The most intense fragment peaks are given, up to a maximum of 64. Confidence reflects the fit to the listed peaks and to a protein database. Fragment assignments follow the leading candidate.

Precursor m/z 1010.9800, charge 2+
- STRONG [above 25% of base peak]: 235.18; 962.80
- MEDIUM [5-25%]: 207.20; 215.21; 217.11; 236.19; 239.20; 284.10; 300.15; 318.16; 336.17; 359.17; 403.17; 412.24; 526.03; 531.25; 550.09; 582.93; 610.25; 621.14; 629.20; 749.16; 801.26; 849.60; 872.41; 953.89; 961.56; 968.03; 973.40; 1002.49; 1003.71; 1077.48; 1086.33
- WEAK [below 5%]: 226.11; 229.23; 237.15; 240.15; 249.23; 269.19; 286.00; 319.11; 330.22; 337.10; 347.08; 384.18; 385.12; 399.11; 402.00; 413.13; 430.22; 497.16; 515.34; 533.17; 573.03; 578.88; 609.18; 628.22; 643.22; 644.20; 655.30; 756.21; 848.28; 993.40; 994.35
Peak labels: {"403.17": "y3", "961.56": "y8", "962.80": "y16++", "235.18": "b2", "336.17": "b3", "628.22": "b5", "217.11": "b2-H2O", "318.16": "b3-H2O", "610.25": "b5-H2O", "207.20": "a2"}
Best hit: PHTYEGMEDLVQAFVER (99%)
Monoisotopic mass: 2019.9360 Da | Precursor error: +4.7 ppm | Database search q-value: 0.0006 | Stretches of unproven order: Y4-E5, G6-D9, L10-F14, V15-R17

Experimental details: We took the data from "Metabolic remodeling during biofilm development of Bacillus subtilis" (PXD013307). The sample was sourced from Bacillus subtilis subsp. subtilis NCIB 3610 = ATCC 6051 = DSM 10. Sample details: strain: NCIB 3610; material: pellicle biofilm cells; time: 28 h. The digestion used trypsin. The experiment used HCD for fragmentation. Low-resolution MS/MS; allow 0.5 m/z on fragment masses.